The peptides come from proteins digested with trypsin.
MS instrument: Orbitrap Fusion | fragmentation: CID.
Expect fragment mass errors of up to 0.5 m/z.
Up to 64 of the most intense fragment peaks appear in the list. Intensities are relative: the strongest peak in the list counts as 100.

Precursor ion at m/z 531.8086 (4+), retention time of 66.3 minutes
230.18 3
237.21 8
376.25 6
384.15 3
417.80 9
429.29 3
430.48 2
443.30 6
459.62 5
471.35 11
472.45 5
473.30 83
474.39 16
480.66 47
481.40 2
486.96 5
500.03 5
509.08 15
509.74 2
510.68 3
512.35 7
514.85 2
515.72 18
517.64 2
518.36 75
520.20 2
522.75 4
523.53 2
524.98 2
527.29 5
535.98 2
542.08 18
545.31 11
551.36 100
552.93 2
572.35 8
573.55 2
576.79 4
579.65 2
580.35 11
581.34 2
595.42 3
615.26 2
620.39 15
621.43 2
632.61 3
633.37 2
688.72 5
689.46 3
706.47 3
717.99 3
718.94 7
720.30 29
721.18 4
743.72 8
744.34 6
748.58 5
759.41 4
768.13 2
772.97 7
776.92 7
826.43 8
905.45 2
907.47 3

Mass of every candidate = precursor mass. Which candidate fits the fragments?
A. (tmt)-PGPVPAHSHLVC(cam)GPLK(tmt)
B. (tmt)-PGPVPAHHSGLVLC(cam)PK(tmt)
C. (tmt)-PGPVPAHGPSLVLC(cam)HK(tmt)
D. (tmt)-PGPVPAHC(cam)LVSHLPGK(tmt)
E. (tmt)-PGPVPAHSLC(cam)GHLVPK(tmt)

Candidate E.

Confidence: 99%
Peak annotations:
376.25  y1+
473.30  y2+
572.35  y3+
576.79  y8++
620.39  y9++
772.97  y12++
515.72  y12+++
384.15  b2+
580.35  b4+
748.58  b6+
486.96  b8++
720.30  b12++
480.66  b12+++
776.92  b13++
518.36  b13+++
826.43  b14++
551.36  b14+++
474.39  y2+ iso1
573.55  y3+ iso1
581.34  b4+ iso1